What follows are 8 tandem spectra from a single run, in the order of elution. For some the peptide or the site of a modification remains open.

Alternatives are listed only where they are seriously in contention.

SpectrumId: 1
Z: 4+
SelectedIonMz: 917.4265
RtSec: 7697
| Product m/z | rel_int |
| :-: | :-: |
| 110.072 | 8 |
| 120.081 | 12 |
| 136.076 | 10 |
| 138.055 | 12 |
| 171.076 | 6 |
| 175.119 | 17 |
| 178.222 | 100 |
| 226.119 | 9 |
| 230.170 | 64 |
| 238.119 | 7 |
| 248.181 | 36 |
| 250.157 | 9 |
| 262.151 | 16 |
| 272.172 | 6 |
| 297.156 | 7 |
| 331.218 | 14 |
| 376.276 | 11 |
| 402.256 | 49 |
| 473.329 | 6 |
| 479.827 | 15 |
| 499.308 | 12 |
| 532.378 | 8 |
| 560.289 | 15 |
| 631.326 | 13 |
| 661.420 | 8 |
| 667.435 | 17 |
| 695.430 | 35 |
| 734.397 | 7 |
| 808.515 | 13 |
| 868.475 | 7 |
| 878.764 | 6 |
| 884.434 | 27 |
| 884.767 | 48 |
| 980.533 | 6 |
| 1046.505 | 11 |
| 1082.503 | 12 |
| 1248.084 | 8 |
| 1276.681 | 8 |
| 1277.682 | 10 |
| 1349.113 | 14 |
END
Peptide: [TMT6plex]-TAPPVLPTGYDSEEEEESRPM[Oxidation]S[Phospho]YDEK[TMT6plex]R
ID confidence: 20%
Alternatives: [TMT6plex]-TAPPVLPTGY[Phospho]DSEEEEESRPM[Oxidation]SYDEK[TMT6plex]R (15%); [TMT6plex]-TAPPVLPTGYDS[Phospho]EEEEESRPM[Oxidation]SYDEK[TMT6plex]R (15%); [TMT6plex]-TAPPVLPTGYDSEEEEES[Phospho]RPM[Oxidation]SYDEK[TMT6plex]R (15%)
Localization is not certain.
Labelled peaks (first sequence):
ion	m/z
immonium Y	136.08
y1	175.12
whole tag	230.17
b1	331.22
b2	402.26
b3	499.31
y2	532.38
y3	661.42
a5	667.44
b5	695.43
b6	808.52

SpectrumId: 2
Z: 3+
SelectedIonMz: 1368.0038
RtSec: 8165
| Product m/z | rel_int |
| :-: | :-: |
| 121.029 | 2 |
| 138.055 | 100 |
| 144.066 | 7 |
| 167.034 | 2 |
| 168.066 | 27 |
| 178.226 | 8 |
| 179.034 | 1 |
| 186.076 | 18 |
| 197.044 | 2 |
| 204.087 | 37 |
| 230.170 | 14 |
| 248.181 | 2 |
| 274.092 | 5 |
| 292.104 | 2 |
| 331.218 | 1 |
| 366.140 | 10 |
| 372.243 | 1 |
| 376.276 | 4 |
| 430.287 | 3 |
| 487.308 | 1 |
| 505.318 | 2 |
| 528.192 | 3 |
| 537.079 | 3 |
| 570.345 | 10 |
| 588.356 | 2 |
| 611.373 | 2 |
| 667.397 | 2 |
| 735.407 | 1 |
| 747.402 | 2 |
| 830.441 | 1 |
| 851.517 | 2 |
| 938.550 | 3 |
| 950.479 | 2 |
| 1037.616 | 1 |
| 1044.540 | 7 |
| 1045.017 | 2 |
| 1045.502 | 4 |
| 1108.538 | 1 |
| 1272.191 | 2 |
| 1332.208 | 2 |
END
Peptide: [TMT6plex]-TVGTPIAS[Phospho]VPGSTNTGTVPGSEK[TMT6plex]DSDPM[Oxidation]ETEEK[TMT6plex]
ID confidence: 25%
Alternatives: [TMT6plex]-TVGTPIASVPGSTNTGTVPGSEK[TMT6plex]DS[Phospho]DPM[Oxidation]ETEEK[TMT6plex] (15%); [TMT6plex]-TVGT[Phospho]PIASVPGSTNTGTVPGSEK[TMT6plex]DSDPM[Oxidation]ETEEK[TMT6plex] (10%); [TMT6plex]-TVGTPIASVPGSTNTGTVPGS[Phospho]EK[TMT6plex]DSDPM[Oxidation]ETEEK[TMT6plex] (10%)
Localization is not certain.
Labelled peaks (first sequence):
ion	m/z
whole tag	230.17
b1	331.22
y1	376.28
b2	430.29
b3	487.31
y2	505.32
b4-H2O	570.35
b4	588.36
b5-H2O	667.40
y4	735.41
b7-H2O	851.52
b8-H3PO4	938.55
b9-H3PO4	1037.62
y7-CH4SO	1044.54
y7	1108.54

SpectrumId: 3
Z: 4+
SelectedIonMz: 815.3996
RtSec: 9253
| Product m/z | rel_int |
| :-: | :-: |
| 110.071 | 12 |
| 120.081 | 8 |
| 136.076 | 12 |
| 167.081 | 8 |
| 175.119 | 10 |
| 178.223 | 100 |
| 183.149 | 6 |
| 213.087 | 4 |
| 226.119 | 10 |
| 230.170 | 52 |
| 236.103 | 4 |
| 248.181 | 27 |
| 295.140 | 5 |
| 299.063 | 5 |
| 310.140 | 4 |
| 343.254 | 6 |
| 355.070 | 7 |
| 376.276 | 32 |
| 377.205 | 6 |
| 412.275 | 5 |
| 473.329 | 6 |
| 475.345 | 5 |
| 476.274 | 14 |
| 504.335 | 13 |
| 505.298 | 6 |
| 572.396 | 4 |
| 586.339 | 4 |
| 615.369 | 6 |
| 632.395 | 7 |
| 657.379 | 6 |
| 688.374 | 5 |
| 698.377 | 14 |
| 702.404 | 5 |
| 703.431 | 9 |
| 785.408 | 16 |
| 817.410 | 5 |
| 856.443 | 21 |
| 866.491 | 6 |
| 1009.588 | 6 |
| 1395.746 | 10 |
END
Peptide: [TMT6plex]-M[Oxidation]VPPDAPSSVSTGS[Phospho]PQPPSFTYAQQK[TMT6plex]
ID confidence: 45%
Alternatives: [TMT6plex]-M[Oxidation]VPPDAPS[Phospho]SVSTGSPQPPSFTYAQQK[TMT6plex] (15%); [TMT6plex]-M[Oxidation]VPPDAPSS[Phospho]VSTGSPQPPSFTYAQQK[TMT6plex] (10%); [TMT6plex]-M[Oxidation]VPPDAPSSVS[Phospho]TGSPQPPSFTYAQQK[TMT6plex] (10%)
Localization is not certain.
Protein match: Zyxin (Zyx, Q62523)
Labelled peaks (first sequence):
ion	m/z
immonium F	120.08
immonium Y	136.08
whole tag	230.17
int(PPD)	310.14
y1	376.28
b1	377.21
b2-CH4SO	412.28
b2	476.27
y2	504.34
y3-NH3	615.37
y3	632.40
y10^2	698.38
y4	703.43
b5	785.41
b6	856.44
y5	866.49
y10	1395.75

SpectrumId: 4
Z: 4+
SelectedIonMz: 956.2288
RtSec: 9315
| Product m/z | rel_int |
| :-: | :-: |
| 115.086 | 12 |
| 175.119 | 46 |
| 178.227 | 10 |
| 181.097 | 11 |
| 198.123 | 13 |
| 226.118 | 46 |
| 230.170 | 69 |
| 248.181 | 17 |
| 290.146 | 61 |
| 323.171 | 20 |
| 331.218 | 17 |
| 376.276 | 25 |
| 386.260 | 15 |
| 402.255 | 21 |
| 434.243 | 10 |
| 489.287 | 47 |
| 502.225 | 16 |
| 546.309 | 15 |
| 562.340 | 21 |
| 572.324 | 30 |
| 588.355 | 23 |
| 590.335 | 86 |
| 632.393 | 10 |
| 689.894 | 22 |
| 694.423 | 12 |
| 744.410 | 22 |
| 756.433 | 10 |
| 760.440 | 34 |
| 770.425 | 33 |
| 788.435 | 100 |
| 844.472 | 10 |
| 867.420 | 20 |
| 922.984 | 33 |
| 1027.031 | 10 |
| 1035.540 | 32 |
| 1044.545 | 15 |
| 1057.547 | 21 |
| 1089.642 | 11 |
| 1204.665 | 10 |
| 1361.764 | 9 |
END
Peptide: [TMT6plex]-TASTPTPPQTGGSLEPQPNGES[Phospho]PQVAVIIRPDDR
ID confidence: 85%
Modified residues: a TMT 6/10/11-plex tag on the N-terminus and phosphorylation on S22 | Calculated monoisotopic mass: 3820.8836 Da | Protein match: Eukaryotic translation initiation factor 4 gamma 1 (Eif4g1, Q6NZJ6)
Labelled peaks:
ion	m/z
y1	175.12
int(PQ-CO)	198.12
int(PQ)	226.12
whole tag	230.17
y2	290.15
int(PPQ)	323.17
b1	331.22
b2	402.26
b3	489.29
y4	502.23
a4	562.34
b4-H2O	572.32
b4	590.34
y12^2	689.89
a6	760.44
b6-H2O	770.43
b6	788.44
y17-H3PO4^2	922.98
y19-H3PO4^2	1035.54
y12-NH3	1361.76

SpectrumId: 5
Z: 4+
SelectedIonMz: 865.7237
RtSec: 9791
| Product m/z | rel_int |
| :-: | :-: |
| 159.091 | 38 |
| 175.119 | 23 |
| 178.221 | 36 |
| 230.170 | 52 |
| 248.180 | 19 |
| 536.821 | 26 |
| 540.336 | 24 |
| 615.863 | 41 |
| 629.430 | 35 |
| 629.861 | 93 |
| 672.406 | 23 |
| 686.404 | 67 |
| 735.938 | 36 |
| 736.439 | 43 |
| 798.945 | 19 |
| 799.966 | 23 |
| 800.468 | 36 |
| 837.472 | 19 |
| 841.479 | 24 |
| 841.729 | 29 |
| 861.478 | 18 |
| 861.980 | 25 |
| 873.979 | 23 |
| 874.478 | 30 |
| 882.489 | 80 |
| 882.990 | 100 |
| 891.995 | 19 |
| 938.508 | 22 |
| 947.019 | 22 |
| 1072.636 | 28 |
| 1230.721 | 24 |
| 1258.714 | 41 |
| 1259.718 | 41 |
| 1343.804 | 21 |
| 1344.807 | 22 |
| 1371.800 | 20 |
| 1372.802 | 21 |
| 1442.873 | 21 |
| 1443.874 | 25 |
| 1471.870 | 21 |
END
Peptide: [TMT6plex]-LIRPEYAWIVQPASGAVSDRPGAS[Phospho]PK[TMT6plex]R
ID confidence: 85%
Modified residues: a TMT 6/10/11-plex tag on the N-terminus, phosphorylation on S24 and a TMT 6/10/11-plex tag on K26 | Calculated monoisotopic mass: 3458.8594 Da | Protein match: Nuclear pore complex protein Nup160 (Nup160, Q9Z0W3)
Labelled peaks:
ion	m/z
immonium W	159.09
y1	175.12
whole tag	230.17
b7^2	536.82
y8-H3PO4^2	540.34
y3	629.43
b8^2	629.86
b9^2	686.40
b10^2	735.94
b10^2 isotope	736.44
b11^2	799.97
b11^2 isotope	800.47
y16-H3PO4^2	882.49
y16-H3PO4^2 isotope	882.99
b7	1072.64
a8	1230.72
b8	1258.71
b8 isotope	1259.72
a9	1343.80
a9 isotope	1344.81
b9	1371.80
b9 isotope	1372.80

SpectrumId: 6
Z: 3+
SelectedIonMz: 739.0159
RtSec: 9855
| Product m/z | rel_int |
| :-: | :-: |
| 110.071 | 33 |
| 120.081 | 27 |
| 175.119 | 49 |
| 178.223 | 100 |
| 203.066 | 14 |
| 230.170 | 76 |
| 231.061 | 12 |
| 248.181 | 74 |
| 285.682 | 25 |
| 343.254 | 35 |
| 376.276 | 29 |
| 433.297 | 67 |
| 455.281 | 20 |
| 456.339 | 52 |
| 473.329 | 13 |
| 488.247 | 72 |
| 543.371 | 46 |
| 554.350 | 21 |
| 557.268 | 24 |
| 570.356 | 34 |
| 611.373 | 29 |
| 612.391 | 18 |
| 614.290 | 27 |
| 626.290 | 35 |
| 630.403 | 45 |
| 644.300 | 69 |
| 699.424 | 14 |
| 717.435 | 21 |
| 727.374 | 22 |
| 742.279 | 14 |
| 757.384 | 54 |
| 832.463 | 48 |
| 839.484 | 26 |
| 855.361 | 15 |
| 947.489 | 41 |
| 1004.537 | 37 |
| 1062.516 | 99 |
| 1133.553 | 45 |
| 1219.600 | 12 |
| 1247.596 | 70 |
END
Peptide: [TMT6plex]-LLSSSDDDANILSS[Phospho]PTDR
ID confidence: 98%
Modified residues: a TMT 6/10/11-plex tag on the N-terminus and phosphorylation on S14 | Calculated monoisotopic mass: 2214.0256 Da | Protein match: Mediator of RNA polymerase II transcription subunit 24 (Med24, Q99K74)
Labelled peaks:
ion	m/z
y1	175.12
int(SD)	203.07
whole tag	230.17
int(DD)	231.06
b1	343.25
b2	456.34
y4	488.25
b3	543.37
y5-H3PO4	557.27
b4-H2O	612.39
b4	630.40
y6-H3PO4	644.30
b5-H2O	699.42
b5	717.44
y6	742.28
y7-H3PO4	757.38
b6	832.46
y7	855.36
b7	947.49
b8	1062.52
b9	1133.55
a10	1219.60
b10	1247.60

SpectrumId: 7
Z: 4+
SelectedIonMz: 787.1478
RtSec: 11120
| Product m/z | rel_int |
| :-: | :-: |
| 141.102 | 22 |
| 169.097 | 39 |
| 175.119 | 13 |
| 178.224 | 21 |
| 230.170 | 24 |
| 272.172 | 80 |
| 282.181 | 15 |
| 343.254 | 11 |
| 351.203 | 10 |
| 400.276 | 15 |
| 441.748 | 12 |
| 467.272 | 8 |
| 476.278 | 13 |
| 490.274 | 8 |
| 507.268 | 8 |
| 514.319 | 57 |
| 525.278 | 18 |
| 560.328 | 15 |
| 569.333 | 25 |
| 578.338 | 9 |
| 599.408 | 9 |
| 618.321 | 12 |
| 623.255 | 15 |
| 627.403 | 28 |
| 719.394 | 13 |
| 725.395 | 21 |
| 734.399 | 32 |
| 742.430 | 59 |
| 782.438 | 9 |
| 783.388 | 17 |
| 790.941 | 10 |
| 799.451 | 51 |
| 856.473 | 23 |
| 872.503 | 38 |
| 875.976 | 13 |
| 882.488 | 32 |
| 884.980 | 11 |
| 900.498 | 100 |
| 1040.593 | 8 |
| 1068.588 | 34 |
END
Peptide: [TMT6plex]-GLNLDGTPALSTLGGFS[Phospho]PASK[TMT6plex]PSS[Phospho]PR
ID confidence: 85%
Alternatives: [TMT6plex]-GLNLDGTPALSTLGGFS[Phospho]PASK[TMT6plex]PS[Phospho]SPR (10%)
Localization is not certain.
Modified residues: a TMT 6/10/11-plex tag on the N-terminus, phosphorylation on S17, a TMT 6/10/11-plex tag on K21 and phosphorylation on S24 | Calculated monoisotopic mass: 3144.5663 Da | Protein match: Cyclin-L1 (Ccnl1, Q52KE7)
Labelled peaks (first sequence):
ion	m/z
int(PA-CO)	141.10
int(PA)	169.10
y1	175.12
whole tag	230.17
y2	272.17
int(PAL)	282.18
b2	400.28
b3	514.32
y5-H3PO4	525.28
y9-H3PO4^2	569.33
a4	599.41
y9^2	618.32
y5	623.26
b4	627.40
b5	742.43
y13-H3PO4^2	783.39
b6	799.45
a7	872.50
b7-H2O	882.49
b7	900.50
a9	1040.59
b9	1068.59

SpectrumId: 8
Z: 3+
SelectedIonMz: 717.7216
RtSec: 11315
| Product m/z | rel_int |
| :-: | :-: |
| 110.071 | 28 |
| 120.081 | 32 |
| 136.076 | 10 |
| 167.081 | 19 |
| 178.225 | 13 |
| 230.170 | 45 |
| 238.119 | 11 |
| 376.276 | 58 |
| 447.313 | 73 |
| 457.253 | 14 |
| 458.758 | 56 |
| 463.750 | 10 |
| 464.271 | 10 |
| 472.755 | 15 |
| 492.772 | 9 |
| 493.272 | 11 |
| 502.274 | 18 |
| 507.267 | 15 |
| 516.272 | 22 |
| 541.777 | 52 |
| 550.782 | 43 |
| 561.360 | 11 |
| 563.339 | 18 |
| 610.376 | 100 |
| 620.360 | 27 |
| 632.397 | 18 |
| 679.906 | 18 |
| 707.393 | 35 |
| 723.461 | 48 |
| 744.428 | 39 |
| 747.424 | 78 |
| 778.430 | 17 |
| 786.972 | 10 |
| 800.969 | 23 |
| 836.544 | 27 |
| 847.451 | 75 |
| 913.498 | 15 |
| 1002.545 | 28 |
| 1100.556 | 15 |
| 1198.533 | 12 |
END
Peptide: [TMT6plex]-FSVGSAS[Phospho]PSSVLLYAK[TMT6plex]
ID confidence: 98%
Modified residues: a TMT 6/10/11-plex tag on the N-terminus, phosphorylation on S7 and a TMT 6/10/11-plex tag on K16 | Calculated monoisotopic mass: 2150.1430 Da | Protein match: Dihydroxyacetone phosphate acyltransferase (Gnpat, P98192)
Labelled peaks:
ion	m/z
immonium F	120.08
immonium Y	136.08
whole tag	230.17
y1	376.28
y2	447.31
b2	464.27
b3	563.34
y3	610.38
b4	620.36
b5	707.39
y4	723.46
b6	778.43
y5	836.54
b7-H3PO4	847.45
b10-H2O	1198.53

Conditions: The biological material was derived from Mus musculus. Phosphoproteomic comparison of IRE1 knockout mouse embryonic fibroblasts with knockout cells re-expressing HA-tagged IRE1, grown in 25 mM glucose medium. Biological replicates of both genotypes were TMT-labelled, pooled and analysed in a single multiplexed run after phosphopeptide enrichment. Enzymatic digestion was performed using trypsin. Recorded with HCD fragmentation (instrument: Orbitrap Fusion Lumos).